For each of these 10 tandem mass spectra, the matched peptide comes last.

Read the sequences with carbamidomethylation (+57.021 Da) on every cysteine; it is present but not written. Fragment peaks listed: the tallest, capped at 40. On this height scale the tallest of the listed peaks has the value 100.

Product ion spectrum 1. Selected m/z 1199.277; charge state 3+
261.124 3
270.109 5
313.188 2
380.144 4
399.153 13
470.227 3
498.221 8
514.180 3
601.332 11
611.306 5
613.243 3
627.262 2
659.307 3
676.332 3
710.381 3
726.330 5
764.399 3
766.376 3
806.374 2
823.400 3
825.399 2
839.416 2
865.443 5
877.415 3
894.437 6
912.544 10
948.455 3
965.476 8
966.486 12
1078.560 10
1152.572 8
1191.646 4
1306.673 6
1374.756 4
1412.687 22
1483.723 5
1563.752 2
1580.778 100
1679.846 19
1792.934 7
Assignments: {"601.332": "y5", "764.399": "y6 +Y", "865.443": "y7 +T", "966.486": "y8 +T", "1152.572": "y9 +W", "1412.687": "y11 +PY", "1483.723": "y12 +A", "1580.778": "y13 +P", "1679.846": "y14 +V", "1792.934": "y15 +I", "313.188": "b3 +QAI", "676.332": "b6 +YEA", "823.400": "b7 +F", "894.437": "b8 +A", "965.476": "b9 +A", "1078.560": "b10 +I", "1191.646": "b11 +L", "1306.673": "b12 +D", "1563.752": "y13-NH3", "659.307": "b6-NH3", "806.374": "b7-NH3", "877.415": "b8-NH3", "948.455": "b9-NH3", "261.124": "internal PY", "270.109": "internal DPG", "399.153": "internal PGDE", "498.221": "internal PGDEV", "611.306": "internal PGDEVI"}
Leading candidate: QAIYEAFAAILDPGDEVIVPAPYWTTYPESIR
Certainty: fairly high, 90%
Monoisotopic mass: 3594.7923 Da; Cleavages seen: 18 of 31; Observed mass: 3594.809 Da

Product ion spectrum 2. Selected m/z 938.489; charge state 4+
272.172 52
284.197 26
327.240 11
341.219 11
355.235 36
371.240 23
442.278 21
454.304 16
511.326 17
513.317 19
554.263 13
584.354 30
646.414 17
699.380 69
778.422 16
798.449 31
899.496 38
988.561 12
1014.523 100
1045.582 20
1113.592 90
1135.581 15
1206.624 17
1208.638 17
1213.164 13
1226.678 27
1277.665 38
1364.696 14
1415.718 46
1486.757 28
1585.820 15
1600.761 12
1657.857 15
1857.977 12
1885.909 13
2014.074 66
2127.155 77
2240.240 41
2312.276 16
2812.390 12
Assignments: {"272.172": "y2 +PR", "371.240": "y3 +V", "442.278": "y4 +A", "513.317": "y5 +A", "584.354": "y6 +A", "699.380": "y7 +D", "798.449": "y8 +V", "899.496": "y9 +T", "1014.523": "y10 +D", "1113.592": "y11 +V", "1226.678": "y12 +L", "284.197": "b3 +VLA", "355.235": "b4 +A", "454.304": "b5 +V", "511.326": "b6 +G", "327.240": "a4"}
Leading candidate: VLAAVGVESTAAAVAEHYGSGLLDGWLVDTVDAAAVPR
Certainty: fairly high, 90%
Monoisotopic mass: 3749.9265 Da; Cleavages seen: 15 of 37; Observed mass: 3749.927 Da

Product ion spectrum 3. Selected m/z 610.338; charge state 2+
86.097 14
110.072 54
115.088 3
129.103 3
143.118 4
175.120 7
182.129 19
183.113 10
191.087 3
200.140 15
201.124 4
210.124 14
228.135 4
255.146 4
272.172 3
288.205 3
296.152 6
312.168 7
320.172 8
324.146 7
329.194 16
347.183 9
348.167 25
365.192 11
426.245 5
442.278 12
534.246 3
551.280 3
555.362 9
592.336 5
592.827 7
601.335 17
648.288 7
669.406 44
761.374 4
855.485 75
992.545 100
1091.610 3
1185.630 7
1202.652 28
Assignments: {"175.120": "y1 +R", "272.172": "y2 +P", "329.194": "y3 +G", "442.278": "y4 +I", "555.362": "y5 +I", "669.406": "y6 +N", "855.485": "y7 +W", "992.545": "y8 +H", "1091.610": "y9 +V", "228.135": "b2 +QV", "365.192": "b3 +H", "255.146": "y2-NH3", "312.168": "y3-NH3", "210.124": "b2-H2O", "347.183": "b3-H2O", "348.167": "b3-NH3", "534.246": "b4-NH3", "648.288": "b5-NH3", "761.374": "b6-NH3", "200.140": "a2", "601.335": "prec-H2O(2+)", "296.152": "internal HW-CO", "324.146": "internal HW", "86.097": "immonium L/I", "110.072": "immonium H"}
Leading candidate: QVHWNIIGPR
Certainty: high, 99%
Monoisotopic mass: 1218.6622 Da; Cleavages seen: 9 of 9; Observed mass: 1218.661 Da

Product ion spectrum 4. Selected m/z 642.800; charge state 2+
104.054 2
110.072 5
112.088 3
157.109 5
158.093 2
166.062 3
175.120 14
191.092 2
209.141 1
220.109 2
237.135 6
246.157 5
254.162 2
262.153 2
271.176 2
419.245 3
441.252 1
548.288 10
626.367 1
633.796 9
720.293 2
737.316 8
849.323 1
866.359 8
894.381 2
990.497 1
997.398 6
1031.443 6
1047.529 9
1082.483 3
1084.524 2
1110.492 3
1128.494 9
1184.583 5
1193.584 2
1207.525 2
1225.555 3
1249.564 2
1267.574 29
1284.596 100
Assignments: {"175.120": "y1 +R", "419.245": "y3 +MI", "548.288": "y4 +E", "894.381": "y7 +CAD", "1031.443": "y8 +H", "1128.494": "y9 +P", "254.162": "b2 +RP", "737.316": "b6", "866.359": "b7 +E", "997.398": "b8 +M", "1110.492": "b9 +I", "157.109": "y1-H2O", "158.093": "y1-NH3", "271.176": "y2-NH3", "237.135": "b2-NH3", "720.293": "b6-NH3", "1082.483": "a9", "633.796": "prec-H2O(2+)", "1284.596": "prec", "104.054": "immonium M", "110.072": "immonium H", "112.088": "immonium R-NH3"}
Leading candidate: RPHCADEMIR
Certainty: high, 99%
Monoisotopic mass: 1283.5863 Da; Cleavages seen: 7 of 9; Observed mass: 1283.585 Da

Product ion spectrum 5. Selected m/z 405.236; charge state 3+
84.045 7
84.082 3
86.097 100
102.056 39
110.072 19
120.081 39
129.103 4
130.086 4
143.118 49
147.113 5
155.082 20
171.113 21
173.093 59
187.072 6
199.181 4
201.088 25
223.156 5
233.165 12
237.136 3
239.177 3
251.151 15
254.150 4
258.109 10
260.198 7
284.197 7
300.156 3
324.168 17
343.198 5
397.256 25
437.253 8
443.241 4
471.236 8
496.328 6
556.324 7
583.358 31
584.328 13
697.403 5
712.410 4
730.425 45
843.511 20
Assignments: {"147.113": "y1 +K", "260.198": "y2 +L", "397.256": "y3 +H", "496.328": "y4 +V", "583.358": "y5 +S", "730.425": "y6 +F", "843.511": "y7 +L", "201.088": "b2 +AE", "258.109": "b3 +G", "129.103": "y1-H2O", "130.086": "y1-NH3", "712.410": "y6-H2O", "173.093": "a2", "143.118": "internal GI-CO", "171.113": "internal GI", "187.072": "internal EG", "223.156": "internal HL-CO", "237.136": "internal VH", "251.151": "internal HL", "284.197": "internal GIL", "300.156": "internal EGI", "324.168": "internal SVH", "437.253": "internal SVHL", "471.236": "internal FSVH", "84.045": "immonium E-H2O", "84.082": "immonium K-NH3", "86.097": "immonium L/I", "102.056": "immonium E", "110.072": "immonium H", "120.081": "immonium F"}
Leading candidate: AEGILFSVHLK
Certainty: high, 99%
Monoisotopic mass: 1212.6867 Da; Cleavages seen: 9 of 10; Observed mass: 1212.686 Da

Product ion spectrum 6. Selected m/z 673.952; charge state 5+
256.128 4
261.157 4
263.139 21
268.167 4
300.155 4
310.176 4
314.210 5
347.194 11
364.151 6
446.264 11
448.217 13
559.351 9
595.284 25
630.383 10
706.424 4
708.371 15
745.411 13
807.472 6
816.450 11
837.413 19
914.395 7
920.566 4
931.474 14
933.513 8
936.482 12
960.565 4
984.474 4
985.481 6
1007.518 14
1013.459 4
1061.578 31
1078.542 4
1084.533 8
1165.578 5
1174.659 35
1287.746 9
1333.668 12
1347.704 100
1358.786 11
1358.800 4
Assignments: {"347.194": "y3 +AEK", "446.264": "y4 +V", "559.351": "y5 +L", "630.383": "y6 +A", "745.411": "y7 +D", "816.450": "y8 +A", "931.474": "y9 +D", "1078.542": "y10 +F", "1165.578": "y11 +S", "1333.668": "y13 +PA", "933.513": "b8", "1061.578": "b9 +Q", "1174.659": "b10 +L", "1287.746": "b11 +L", "1358.786": "b12 +A", "310.176": "b3-H2O", "256.128": "internal PAS", "300.155": "internal DAL"}
Leading candidate: DVIQNHLLQLLALTAMEEPASFDADALVAEK
Certainty: high, 99%
Monoisotopic mass: 3364.7225 Da; Cleavages seen: 15 of 30; Observed mass: 3364.724 Da

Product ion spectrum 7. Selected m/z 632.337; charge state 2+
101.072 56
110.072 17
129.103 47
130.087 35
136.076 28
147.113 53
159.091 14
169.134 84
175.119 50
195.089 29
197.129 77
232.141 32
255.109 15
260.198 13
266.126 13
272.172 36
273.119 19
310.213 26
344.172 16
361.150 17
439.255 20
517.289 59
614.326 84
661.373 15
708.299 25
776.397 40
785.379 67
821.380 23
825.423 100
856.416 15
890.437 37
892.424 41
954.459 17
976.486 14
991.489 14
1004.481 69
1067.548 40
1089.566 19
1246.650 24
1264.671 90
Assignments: {"147.113": "y1 +K", "614.326": "y6", "825.423": "y8 +PN", "954.459": "y9 +E", "1067.548": "y10 +L", "197.129": "b2 +PV", "310.213": "b3 +L", "439.255": "b4 +E", "129.103": "y1-H2O", "130.087": "y1-NH3", "169.134": "a2", "101.072": "immonium Q"}
Leading candidate: PVLEPNPQGGQK
Certainty: fairly high, 90%
Monoisotopic mass: 1262.6619 Da; Cleavages seen: 5 of 11; Observed mass: 1262.659 Da

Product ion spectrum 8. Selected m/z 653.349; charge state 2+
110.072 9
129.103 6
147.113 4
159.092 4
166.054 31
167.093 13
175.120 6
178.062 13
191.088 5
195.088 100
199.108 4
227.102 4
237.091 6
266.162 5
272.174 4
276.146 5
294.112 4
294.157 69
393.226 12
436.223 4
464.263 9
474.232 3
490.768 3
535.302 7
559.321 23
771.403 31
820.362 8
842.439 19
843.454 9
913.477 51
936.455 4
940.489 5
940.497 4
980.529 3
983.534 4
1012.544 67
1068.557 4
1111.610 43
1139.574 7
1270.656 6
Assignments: {"175.120": "y1 +R", "272.174": "y2 +P", "559.321": "y5 +SVT", "771.403": "y7 +PD", "842.439": "y8 +A", "913.477": "y9 +A", "1012.544": "y10 +V", "1111.610": "y11 +V", "195.088": "b2 +GH", "294.157": "b3 +V", "393.226": "b4 +V", "464.263": "b5 +A", "535.302": "b6 +A", "276.146": "b3-H2O", "167.093": "a2", "266.162": "a3", "199.108": "internal TP", "110.072": "immonium H"}
Leading candidate: GHVVAAPDSVTPR
Certainty: high, 99%
Monoisotopic mass: 1304.6837 Da; Cleavages seen: 8 of 12; Observed mass: 1304.683 Da

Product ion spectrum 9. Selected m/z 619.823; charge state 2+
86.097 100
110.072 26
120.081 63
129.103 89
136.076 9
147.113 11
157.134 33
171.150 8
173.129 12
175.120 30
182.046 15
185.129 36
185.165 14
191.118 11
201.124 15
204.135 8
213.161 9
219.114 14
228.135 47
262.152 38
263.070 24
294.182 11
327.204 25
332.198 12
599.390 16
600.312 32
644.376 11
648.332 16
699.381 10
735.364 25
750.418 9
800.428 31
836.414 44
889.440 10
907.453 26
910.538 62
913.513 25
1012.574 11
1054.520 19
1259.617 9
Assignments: {"175.120": "y1 +R", "262.152": "y2 +S", "648.332": "y6", "735.364": "y7 +S", "836.414": "y8 +T", "907.453": "y9 +A", "1054.520": "y10 +F", "185.129": "b2 +LA", "332.198": "b3 +F", "889.440": "y9-H2O", "157.134": "a2", "173.129": "internal SL-CO", "191.118": "internal AF-CO", "201.124": "internal SL", "219.114": "internal AF", "86.097": "immonium L/I", "120.081": "immonium F"}
Leading candidate: LAFATSSLADSR
Certainty: high, 99%
Monoisotopic mass: 1237.6303 Da; Cleavages seen: 7 of 11; Observed mass: 1237.631 Da

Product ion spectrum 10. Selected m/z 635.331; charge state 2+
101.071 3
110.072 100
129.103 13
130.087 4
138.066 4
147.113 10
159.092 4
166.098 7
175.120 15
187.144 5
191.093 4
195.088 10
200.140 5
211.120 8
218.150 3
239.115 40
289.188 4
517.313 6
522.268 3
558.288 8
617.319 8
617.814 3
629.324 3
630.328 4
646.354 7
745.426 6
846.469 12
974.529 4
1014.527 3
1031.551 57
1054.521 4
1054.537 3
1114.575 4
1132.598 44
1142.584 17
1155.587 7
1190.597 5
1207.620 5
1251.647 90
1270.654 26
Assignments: {"175.120": "y1 +R", "517.313": "y4 +QIT", "646.354": "y5 +E", "745.426": "y6 +V", "846.469": "y7 +T", "974.529": "y8 +Q", "1031.551": "y9 +G", "1132.598": "y10 +T", "239.115": "b2 +HT", "629.324": "y5-NH3", "1014.527": "y9-NH3", "558.288": "y10-NH3(2+)", "211.120": "a2", "101.071": "immonium Q", "110.072": "immonium H"}
Leading candidate: HTGQTVEQITR
Certainty: high, 99%
Monoisotopic mass: 1268.6473 Da; Cleavages seen: 8 of 10; Observed mass: 1268.647 Da

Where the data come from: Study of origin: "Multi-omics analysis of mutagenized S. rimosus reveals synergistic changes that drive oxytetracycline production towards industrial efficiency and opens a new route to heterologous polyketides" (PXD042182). The sample material stems from Streptomyces rimosus subsp. rimosus. Digest: trypsin. Acquired on Q Exactive HF. The peak lists were processed by MaxQuant, which moves fragments of known charge to their 1+ m/z.